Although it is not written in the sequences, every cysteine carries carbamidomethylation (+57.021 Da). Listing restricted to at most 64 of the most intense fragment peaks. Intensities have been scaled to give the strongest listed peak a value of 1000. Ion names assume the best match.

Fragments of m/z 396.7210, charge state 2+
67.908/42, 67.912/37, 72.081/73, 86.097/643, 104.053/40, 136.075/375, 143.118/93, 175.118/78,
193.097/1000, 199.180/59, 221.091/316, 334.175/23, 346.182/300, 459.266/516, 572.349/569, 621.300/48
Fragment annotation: 175.12: y1 +R; 346.18: y3 +NG; 459.27: y4 +L; 572.35: y5 +L; 221.09: b2 +GY; 334.18: b3 +L; 193.10: a2; 86.10: imm L/I; 136.08: imm Y
Candidates, best first:
#1 GYLLNGR, probability 0.95
PTMs: none | Elemental formula: C35H57N11O10 | Protein: Protein GrpE (grpE, Q88DU1) | Position in protein: 155-161 | Measured neutral mass: 791.427 Da

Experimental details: The sample analysed here came from Pseudomonas putida KT2440. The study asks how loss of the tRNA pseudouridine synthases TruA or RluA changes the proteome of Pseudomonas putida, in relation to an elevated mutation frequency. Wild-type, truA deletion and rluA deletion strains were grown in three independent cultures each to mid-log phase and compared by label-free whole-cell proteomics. Sample conditions: strain: PaW85 (KT2440 isogenic); material: whole cells; genotype: rluA deletion; medium: M9 glucose + casamino acids; time: mid-log phase. Enzyme used for proteolysis: trypsin. The instrument was LTQ Orbitrap XL.